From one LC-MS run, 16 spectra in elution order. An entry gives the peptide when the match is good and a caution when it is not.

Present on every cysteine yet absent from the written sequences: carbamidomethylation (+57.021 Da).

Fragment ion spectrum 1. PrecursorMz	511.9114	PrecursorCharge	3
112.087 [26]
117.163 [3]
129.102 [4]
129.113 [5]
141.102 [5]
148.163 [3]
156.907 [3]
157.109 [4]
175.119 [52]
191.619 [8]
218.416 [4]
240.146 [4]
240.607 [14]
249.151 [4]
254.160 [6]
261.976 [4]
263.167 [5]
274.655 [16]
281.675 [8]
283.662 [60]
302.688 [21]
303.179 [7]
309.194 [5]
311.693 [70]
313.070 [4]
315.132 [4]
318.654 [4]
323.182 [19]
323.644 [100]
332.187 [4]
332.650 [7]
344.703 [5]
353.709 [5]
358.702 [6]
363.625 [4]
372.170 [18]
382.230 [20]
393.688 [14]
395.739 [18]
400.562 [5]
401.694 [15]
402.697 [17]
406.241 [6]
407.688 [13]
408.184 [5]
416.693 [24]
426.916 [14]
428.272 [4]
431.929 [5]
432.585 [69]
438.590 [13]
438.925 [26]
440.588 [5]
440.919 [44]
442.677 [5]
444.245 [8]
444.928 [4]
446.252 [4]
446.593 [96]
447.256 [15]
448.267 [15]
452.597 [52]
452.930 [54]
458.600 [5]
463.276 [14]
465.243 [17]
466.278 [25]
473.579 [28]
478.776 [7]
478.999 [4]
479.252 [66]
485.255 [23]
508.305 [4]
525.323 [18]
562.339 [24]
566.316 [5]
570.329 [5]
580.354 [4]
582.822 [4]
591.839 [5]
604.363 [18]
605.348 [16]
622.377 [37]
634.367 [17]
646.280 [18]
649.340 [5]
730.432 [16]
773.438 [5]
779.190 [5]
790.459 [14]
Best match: no reliable match

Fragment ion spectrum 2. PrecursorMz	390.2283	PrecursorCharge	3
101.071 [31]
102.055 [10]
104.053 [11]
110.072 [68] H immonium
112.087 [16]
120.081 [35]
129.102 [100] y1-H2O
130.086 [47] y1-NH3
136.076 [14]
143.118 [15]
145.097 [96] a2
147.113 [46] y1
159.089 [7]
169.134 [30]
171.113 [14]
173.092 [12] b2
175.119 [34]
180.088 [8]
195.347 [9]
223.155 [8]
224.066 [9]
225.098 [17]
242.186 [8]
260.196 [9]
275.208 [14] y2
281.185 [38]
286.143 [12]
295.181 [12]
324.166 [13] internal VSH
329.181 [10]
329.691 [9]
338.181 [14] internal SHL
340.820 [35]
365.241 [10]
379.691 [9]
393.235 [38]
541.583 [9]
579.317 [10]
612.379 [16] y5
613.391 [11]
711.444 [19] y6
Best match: TADGIVSHLKK (confidence 90%)
Error: +1.6 ppm
Intensity explained: 47%
Cleavages seen: 5 of 10
From protein: Protein disulfide-isomerase A3 (PDIA3, P30101)
Protein's organism: Homo sapiens

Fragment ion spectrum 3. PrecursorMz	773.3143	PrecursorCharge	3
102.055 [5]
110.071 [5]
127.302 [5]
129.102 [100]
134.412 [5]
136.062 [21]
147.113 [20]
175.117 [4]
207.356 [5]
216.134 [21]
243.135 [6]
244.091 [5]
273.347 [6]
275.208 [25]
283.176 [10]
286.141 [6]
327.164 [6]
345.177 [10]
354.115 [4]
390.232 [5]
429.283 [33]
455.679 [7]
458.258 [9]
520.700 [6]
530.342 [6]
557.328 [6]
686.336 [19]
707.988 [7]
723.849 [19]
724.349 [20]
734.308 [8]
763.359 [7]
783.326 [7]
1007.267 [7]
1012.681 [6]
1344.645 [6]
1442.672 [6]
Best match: unassigned

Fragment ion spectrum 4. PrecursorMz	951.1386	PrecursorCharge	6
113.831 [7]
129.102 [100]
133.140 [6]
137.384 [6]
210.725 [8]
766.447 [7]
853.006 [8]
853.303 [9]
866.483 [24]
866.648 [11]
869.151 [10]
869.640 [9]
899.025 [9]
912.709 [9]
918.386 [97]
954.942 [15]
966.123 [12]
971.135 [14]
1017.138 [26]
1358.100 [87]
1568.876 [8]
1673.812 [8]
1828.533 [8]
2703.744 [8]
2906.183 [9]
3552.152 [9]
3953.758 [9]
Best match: no peptide assigned

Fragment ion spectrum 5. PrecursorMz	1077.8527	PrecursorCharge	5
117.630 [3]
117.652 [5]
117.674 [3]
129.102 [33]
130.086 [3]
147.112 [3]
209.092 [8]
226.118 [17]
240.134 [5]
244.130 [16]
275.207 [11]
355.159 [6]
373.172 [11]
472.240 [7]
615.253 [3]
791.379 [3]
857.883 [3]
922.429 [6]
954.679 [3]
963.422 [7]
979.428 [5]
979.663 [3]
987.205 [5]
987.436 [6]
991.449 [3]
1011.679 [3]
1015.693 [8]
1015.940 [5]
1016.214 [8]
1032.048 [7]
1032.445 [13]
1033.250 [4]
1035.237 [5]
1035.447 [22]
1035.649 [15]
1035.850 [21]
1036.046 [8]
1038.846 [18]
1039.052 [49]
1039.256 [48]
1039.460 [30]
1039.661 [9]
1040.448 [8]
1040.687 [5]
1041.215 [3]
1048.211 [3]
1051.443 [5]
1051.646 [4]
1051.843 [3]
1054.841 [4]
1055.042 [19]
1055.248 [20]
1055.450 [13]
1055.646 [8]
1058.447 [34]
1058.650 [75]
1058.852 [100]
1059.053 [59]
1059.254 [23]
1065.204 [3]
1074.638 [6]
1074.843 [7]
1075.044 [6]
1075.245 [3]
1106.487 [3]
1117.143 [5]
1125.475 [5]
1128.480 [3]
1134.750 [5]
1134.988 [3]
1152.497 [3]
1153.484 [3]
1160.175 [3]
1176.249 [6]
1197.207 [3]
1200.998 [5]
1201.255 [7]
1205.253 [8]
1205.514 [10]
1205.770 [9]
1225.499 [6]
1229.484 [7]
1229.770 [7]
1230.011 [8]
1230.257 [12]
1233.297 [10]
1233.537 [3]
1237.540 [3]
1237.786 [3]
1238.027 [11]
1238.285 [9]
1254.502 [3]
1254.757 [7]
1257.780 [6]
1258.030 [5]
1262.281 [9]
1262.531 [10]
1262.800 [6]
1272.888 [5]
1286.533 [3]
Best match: no peptide assigned

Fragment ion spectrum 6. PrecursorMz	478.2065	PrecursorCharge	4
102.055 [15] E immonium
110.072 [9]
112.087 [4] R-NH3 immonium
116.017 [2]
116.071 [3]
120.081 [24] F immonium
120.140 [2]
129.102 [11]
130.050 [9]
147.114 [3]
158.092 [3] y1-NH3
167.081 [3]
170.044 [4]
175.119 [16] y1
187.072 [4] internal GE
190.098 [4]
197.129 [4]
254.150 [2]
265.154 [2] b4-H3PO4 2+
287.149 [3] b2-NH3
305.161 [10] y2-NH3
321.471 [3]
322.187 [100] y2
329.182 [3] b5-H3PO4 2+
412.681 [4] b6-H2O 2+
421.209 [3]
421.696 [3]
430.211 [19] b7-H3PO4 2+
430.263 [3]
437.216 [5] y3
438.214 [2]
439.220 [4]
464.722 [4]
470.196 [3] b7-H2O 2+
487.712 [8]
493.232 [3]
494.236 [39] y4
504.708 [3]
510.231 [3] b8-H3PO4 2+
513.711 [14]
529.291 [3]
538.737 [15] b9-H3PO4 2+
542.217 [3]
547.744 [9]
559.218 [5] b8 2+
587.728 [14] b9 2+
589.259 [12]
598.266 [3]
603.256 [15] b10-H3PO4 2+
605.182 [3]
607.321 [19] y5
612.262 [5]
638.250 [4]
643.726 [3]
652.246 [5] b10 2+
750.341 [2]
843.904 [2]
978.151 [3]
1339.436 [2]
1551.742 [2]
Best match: FRRS[+79.9663]QSDCGELGDFR (confidence 95%)
Error: +1.6 ppm
Intensity explained: 67%
Cleavages seen: 7 of 14
From protein: CapZ-interacting protein (RCSD1, Q6JBY9)
Protein's organism: Homo sapiens

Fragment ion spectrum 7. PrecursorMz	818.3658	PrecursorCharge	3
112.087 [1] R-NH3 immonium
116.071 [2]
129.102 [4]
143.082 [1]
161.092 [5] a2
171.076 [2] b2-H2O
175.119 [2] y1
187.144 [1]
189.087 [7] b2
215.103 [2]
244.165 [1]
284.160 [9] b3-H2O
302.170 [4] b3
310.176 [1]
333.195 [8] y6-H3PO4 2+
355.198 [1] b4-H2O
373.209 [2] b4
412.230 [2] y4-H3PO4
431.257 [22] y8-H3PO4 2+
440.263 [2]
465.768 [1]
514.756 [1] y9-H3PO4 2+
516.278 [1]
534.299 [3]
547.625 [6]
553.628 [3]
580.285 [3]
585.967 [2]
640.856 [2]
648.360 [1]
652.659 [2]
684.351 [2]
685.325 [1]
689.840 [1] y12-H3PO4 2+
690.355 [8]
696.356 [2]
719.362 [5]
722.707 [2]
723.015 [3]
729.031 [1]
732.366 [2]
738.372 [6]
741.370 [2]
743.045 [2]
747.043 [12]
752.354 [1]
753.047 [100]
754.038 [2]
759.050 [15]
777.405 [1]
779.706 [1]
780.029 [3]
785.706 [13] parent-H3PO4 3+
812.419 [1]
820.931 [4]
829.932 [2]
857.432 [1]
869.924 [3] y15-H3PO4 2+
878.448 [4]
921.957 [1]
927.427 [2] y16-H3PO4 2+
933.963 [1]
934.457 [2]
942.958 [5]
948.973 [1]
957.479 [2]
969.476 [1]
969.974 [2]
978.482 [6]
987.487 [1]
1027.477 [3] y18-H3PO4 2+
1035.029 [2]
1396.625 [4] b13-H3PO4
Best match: TSLAEDSCLGRHS[+79.9663]PVPRPAS[+79.9663]R (confidence 98%)
Error: +1.5 ppm
Intensity explained: 27%
Cleavages seen: 4 of 20
From protein: Nuclear factor of activated T-cells, cytoplasmic 2 (NFATC2, Q13469)
Protein's organism: Homo sapiens

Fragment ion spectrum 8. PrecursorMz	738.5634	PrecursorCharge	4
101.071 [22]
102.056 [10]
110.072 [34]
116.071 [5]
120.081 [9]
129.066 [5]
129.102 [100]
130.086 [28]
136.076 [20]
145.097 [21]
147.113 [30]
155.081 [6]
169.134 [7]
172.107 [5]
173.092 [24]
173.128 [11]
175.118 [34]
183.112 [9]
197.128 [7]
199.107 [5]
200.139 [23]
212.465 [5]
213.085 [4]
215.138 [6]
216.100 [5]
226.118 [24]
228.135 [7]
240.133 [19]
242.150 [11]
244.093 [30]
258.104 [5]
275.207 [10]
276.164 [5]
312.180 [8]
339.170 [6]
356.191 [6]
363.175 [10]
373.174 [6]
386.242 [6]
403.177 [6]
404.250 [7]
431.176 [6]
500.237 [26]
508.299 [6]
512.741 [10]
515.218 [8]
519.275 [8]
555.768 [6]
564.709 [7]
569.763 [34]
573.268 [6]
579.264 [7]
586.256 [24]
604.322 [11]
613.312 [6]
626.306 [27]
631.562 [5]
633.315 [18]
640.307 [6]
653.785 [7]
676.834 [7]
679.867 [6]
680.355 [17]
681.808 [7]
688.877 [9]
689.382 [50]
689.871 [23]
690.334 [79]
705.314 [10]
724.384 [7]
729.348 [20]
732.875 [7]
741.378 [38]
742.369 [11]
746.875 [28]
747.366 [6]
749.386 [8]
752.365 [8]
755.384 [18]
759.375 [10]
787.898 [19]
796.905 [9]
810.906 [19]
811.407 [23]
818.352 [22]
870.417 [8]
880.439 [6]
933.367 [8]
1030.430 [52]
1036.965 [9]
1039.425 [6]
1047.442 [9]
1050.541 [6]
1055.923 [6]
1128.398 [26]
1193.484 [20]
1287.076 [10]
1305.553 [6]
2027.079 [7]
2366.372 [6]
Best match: none found

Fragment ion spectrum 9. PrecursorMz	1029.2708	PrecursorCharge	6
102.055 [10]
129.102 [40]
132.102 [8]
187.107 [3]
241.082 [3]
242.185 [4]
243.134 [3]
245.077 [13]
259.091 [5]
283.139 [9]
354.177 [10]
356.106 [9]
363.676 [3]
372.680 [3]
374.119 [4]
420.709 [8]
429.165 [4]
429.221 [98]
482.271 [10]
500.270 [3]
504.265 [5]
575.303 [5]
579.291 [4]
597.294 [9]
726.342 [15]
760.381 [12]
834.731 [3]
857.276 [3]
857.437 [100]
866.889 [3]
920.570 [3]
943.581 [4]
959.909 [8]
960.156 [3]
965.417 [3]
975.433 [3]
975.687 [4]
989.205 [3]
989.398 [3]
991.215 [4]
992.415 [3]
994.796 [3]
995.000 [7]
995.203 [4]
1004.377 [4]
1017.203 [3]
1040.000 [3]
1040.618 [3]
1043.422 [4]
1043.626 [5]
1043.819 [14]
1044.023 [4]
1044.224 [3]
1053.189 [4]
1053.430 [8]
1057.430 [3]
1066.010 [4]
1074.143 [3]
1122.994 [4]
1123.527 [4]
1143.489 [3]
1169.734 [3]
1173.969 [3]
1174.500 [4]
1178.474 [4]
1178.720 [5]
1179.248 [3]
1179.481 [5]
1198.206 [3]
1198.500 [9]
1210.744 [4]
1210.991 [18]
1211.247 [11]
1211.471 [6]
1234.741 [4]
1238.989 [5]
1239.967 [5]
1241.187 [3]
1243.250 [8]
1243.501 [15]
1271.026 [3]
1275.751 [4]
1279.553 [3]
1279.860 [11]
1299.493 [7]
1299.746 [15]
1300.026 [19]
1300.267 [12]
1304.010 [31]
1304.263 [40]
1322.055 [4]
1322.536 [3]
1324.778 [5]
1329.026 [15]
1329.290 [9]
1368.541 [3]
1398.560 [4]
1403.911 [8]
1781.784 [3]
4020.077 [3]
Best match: unassigned

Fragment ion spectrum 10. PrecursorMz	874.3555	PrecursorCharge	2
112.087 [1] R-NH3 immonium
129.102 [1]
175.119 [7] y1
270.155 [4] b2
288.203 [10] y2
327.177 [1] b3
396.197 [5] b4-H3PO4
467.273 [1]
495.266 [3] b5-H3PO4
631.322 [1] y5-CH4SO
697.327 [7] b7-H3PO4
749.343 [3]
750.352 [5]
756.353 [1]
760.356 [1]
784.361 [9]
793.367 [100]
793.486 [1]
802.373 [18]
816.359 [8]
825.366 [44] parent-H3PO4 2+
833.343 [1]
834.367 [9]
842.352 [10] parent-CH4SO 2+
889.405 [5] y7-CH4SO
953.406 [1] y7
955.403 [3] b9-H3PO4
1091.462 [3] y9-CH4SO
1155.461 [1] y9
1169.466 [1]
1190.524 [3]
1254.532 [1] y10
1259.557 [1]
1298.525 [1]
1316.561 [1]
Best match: [+42.0106]-ARGS[+79.9663]VSDEEM[+15.9949]MELR (confidence 55%); or [+42.0106]-ARGS[+79.9663]VSDEEMM[+15.9949]ELR (confidence 45%)
From protein: Plastin-2 (LCP1, P13796)
Protein's organism: Homo sapiens

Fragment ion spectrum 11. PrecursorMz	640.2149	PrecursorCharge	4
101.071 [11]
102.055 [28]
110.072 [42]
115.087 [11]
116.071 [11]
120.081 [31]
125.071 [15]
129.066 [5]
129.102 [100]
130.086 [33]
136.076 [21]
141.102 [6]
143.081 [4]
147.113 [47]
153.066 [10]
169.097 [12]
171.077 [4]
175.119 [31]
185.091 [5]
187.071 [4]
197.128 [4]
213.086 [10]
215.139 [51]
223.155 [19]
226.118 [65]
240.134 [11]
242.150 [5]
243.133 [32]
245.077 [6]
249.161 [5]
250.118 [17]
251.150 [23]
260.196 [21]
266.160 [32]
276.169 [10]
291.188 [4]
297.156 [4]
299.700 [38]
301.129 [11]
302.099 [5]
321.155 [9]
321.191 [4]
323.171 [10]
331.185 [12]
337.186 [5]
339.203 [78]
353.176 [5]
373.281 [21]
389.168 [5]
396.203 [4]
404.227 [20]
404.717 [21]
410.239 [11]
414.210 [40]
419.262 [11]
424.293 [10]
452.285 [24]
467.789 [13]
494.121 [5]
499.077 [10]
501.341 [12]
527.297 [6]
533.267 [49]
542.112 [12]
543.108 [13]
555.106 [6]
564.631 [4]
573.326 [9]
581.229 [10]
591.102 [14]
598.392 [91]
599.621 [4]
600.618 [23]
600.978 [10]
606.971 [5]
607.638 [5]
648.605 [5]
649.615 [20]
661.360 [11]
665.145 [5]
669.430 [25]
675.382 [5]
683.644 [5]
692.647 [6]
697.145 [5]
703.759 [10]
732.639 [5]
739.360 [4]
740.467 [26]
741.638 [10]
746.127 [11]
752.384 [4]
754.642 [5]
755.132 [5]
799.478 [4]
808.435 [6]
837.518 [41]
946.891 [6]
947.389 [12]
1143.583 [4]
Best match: no confident match

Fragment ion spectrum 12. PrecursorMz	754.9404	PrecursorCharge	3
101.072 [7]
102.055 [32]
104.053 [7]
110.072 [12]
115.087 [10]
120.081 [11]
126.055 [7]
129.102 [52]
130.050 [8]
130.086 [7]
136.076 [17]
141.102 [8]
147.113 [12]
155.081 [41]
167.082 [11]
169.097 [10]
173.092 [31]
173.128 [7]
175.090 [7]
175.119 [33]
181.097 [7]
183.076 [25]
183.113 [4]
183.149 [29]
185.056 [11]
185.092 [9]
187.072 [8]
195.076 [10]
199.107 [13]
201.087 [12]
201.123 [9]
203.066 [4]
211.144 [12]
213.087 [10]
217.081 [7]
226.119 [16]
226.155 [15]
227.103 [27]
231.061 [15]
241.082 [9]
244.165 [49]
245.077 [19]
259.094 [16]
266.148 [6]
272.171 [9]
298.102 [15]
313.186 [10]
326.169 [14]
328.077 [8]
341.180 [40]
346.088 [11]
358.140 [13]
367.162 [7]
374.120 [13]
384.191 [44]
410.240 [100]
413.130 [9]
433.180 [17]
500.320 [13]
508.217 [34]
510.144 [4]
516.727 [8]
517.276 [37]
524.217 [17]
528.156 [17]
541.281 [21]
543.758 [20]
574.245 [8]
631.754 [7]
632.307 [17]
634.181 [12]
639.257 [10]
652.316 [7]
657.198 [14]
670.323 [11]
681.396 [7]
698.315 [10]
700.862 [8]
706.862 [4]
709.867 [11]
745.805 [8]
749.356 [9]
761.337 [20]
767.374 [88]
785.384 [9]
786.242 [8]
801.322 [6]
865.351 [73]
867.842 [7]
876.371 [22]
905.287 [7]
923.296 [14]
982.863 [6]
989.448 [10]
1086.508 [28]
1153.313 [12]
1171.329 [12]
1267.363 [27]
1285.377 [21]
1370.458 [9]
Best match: unassigned

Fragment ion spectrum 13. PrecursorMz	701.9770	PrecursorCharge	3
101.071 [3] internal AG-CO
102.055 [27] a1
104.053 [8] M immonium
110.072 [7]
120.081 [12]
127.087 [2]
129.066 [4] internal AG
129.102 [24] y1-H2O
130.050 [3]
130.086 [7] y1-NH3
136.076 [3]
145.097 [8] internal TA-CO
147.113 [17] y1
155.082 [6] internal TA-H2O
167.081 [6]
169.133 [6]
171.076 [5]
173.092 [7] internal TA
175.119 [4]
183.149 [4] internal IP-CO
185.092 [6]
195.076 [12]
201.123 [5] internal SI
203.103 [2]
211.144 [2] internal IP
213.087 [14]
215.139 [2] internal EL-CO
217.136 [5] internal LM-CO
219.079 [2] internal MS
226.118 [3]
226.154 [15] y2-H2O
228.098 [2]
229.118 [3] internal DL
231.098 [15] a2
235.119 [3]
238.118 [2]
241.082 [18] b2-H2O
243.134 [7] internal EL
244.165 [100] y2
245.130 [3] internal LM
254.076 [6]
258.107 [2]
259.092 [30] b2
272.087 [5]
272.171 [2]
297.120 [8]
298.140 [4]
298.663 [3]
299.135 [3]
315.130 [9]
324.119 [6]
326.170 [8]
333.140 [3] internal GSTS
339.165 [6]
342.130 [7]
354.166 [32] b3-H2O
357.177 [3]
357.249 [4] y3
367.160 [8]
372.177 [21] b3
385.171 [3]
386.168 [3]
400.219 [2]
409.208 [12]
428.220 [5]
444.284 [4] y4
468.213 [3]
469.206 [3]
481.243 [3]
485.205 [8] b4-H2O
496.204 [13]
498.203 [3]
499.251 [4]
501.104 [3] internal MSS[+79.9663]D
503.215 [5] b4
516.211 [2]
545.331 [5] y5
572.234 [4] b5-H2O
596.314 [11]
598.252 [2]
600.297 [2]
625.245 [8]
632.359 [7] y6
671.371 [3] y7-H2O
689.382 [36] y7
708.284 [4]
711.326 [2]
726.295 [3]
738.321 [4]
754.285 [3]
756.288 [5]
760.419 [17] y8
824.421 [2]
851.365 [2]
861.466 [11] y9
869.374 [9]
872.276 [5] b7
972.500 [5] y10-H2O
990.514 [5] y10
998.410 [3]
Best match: EELMSS[+79.9663]DLEETAGSTSIPK (confidence 65%); or EELMS[+79.9663]SDLEETAGSTSIPK (confidence 35%)
From protein: Nucleolar protein 56 (NOP56, O00567)
Protein's organism: Homo sapiens

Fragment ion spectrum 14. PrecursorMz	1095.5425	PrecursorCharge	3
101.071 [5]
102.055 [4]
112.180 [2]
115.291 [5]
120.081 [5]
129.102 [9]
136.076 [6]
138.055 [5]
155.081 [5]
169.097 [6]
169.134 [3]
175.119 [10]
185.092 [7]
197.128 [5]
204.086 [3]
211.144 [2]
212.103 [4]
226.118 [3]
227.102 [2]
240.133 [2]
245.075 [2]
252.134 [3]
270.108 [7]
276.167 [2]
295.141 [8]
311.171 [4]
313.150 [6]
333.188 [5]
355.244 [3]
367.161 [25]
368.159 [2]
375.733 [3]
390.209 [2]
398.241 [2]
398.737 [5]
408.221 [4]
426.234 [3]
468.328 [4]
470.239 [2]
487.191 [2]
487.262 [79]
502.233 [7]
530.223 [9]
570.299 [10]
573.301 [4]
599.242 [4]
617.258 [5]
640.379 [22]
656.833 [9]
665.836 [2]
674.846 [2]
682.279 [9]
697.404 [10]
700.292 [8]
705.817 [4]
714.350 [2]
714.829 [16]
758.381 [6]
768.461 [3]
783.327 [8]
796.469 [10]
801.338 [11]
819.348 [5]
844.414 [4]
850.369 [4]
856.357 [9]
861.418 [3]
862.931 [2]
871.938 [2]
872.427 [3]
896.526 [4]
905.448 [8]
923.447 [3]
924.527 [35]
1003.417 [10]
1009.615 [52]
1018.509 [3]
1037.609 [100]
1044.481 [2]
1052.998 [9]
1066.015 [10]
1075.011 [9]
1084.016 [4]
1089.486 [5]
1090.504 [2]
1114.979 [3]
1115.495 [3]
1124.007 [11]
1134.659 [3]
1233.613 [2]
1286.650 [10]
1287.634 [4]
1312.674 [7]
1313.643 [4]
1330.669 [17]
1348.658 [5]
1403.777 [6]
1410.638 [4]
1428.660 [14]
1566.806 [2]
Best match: not identified

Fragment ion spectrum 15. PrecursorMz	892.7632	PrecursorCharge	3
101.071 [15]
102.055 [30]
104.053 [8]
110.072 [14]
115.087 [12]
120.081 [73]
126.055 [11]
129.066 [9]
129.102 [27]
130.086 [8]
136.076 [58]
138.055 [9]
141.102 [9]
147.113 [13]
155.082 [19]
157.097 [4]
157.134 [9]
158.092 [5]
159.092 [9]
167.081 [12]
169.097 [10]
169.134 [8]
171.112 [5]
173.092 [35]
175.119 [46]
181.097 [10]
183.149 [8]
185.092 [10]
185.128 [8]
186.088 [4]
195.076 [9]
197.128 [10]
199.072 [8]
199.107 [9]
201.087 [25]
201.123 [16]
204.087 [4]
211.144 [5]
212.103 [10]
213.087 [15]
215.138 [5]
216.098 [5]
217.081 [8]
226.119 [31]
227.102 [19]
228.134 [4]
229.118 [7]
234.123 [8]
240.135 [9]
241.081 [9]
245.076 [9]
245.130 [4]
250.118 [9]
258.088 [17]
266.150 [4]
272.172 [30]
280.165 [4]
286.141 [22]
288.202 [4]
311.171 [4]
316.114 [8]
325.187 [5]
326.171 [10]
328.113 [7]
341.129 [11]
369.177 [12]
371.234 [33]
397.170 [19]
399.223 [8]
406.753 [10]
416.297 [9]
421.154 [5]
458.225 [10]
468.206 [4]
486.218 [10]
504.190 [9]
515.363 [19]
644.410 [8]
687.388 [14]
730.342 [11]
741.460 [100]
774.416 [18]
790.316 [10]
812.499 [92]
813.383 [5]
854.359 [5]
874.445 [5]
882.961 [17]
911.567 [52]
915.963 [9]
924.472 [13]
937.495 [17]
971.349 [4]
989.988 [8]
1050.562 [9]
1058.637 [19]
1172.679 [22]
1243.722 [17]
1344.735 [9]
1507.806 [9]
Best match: unidentified

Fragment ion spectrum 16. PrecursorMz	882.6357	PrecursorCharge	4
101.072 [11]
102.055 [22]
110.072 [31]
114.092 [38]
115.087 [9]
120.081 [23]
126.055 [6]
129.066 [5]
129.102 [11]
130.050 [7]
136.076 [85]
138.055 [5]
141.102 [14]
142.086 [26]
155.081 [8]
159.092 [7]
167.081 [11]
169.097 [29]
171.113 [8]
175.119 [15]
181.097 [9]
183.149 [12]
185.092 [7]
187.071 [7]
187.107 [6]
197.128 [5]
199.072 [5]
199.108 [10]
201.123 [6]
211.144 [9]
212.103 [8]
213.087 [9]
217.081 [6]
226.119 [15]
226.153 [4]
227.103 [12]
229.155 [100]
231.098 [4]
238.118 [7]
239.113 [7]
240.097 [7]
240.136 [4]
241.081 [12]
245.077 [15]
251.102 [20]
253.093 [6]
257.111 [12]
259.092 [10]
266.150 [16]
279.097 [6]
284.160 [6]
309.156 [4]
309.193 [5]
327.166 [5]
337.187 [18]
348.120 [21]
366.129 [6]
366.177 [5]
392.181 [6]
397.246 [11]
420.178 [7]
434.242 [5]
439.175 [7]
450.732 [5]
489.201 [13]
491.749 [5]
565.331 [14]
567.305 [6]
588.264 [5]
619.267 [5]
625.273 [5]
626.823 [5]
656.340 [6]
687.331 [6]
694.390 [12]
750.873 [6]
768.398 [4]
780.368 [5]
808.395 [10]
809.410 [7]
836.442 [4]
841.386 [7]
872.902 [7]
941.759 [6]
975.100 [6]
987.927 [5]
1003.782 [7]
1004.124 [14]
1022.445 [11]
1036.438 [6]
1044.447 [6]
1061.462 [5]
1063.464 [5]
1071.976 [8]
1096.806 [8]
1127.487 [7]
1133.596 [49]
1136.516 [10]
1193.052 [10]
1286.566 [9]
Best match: no peptide assigned

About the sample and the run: The biological material was derived from Homo sapiens. Sample details: health: multiple myeloma; strain: AMO-1; extract: phosphopeptide enrichment (Fe3+-IMAC). Digestion was done with trypsin. Acquisition details: instrument Q Exactive Plus, fragmentation HCD.